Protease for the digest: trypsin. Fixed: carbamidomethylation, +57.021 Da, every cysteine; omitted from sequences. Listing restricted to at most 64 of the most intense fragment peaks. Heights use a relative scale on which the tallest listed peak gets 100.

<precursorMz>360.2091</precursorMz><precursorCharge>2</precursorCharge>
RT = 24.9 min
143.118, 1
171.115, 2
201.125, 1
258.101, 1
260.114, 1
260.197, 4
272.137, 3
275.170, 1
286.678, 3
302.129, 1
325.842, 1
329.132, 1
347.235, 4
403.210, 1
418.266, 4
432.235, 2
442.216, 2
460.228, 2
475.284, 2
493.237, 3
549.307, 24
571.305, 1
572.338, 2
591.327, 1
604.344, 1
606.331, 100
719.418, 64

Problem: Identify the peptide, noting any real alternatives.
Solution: {"IGMASLK": "95%"}

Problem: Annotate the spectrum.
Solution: 606.331 [y6], 719.418 [p], 549.307 [y5], 418.266 [y4], 260.197 [y2], 347.235 [y3], 171.115 [b2], 442.216 [b5-H2O], 460.228 [b5], 201.125 [y4-NH3++], 143.118 [a2]